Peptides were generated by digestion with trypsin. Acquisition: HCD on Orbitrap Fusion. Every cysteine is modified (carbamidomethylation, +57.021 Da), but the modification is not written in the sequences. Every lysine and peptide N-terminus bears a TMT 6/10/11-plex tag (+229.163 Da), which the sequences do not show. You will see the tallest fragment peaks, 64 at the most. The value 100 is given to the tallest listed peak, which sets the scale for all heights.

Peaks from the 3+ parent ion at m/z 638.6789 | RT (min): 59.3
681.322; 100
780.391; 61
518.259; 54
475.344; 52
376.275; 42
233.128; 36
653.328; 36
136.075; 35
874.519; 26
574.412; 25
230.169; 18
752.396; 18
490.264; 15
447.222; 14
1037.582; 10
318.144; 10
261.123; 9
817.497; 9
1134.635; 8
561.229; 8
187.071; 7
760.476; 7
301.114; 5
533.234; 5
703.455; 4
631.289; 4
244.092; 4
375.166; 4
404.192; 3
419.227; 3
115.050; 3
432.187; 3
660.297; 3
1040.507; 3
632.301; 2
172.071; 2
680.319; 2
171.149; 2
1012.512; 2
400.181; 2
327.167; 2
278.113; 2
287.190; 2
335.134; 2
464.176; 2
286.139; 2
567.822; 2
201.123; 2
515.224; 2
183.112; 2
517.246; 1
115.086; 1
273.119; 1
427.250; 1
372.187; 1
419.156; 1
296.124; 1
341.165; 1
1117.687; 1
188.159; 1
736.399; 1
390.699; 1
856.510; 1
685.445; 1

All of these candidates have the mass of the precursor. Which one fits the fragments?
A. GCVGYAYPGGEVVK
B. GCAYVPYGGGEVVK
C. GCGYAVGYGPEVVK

B
Matched ions (b and y): 8 for A, 16 for B and 6 for C.

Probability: 0.99
Fragment assignments: 376.275 y1 | 475.344 y2 | 574.412 y3 | 703.455 y4 | 760.476 y5 | 817.497 y6 | 874.519 y7 | 1037.582 y8 | 1134.635 y9 | 567.822 y9^2 | 287.190 b1 | 447.222 b2 | 518.259 b3 | 681.322 b4 | 780.391 b5 | 1040.507 b7 | 685.445 y4-18 | 856.510 y7-18 | 419.227 a2 | 490.264 a3 | 653.328 a4 | 752.396 a5 | 1012.512 a7 | 115.050 internal-GG | 172.071 internal-GGG | 187.071 internal-GE | 233.128 internal-PY-28 | 244.092 internal-GGE | 261.123 internal-PY | 278.113 internal-YGG | 286.139 internal-GEV | 301.114 internal-GGGE | 318.144 internal-PYG | 335.134 internal-YGGG | 375.166 internal-PYGG | 432.187 internal-PYGGG | 561.229 internal-PYGGGE | 136.075 imm. Y | 230.169 intact tag